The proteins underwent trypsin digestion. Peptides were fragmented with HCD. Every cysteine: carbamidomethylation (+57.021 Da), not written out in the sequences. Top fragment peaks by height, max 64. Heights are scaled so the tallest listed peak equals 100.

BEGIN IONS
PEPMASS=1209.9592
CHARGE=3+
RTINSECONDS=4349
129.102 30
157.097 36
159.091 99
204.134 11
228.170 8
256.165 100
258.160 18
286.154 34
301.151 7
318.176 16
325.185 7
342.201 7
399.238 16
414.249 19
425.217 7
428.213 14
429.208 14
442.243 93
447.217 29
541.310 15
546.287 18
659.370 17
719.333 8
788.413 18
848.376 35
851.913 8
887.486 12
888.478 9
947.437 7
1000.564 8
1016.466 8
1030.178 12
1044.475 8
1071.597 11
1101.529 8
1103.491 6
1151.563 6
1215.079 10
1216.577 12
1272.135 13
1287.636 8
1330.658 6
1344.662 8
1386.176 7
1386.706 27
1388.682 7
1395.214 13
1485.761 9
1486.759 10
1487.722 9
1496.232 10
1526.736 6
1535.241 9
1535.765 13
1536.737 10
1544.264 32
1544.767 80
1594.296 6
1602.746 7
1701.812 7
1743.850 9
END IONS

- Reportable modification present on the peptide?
  Yes. On the peptide: carbamylation on the N-terminus.

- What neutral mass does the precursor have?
  3626.856 Da. Working: subtract the proton mass 1.00728 from the m/z, then multiply by 3.

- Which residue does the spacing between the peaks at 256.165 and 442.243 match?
  Observed difference: 186.078. Matching residue: tryptophan (W). Residue mass: 186.079.

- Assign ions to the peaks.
  204.134 [y2 +GK], 318.176 [y3 +N], 447.217 [y4 +E], 546.287 [y5 +V], 659.370 [y6 +L], 788.413 [y7 +E], 887.486 [y8 +V], 1000.564 [y9 +I], 1071.597 [y10 +A], 1386.706 [y13 +GEE], 1743.850 [y16 +EEV], 1330.658 [y25++], 1544.264 [y29++], 157.097 [b1 +[Carbamyl]-L], 256.165 [b2 +V], 442.243 [b3 +W], 541.310 [b4 +V], 1388.682 [b12], 301.151 [y3-NH3], 429.208 [y4-H2O], 1535.765 [y29-NH3++], 129.102 [a1], 228.170 [a2], 414.249 [a3], 258.160 [internal VW-CO], 286.154 [internal VW], 342.201 [internal IVE], 428.213 [internal PSDK], 159.091 [imm W], 1544.767 [y29++ isotope]

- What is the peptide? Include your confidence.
  [Carbamyl]-LVWVPSDKSGFEPASLKEEVGEEAIVELVENGK (probable)

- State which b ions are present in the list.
  b1, b2, b3, b4 and b12.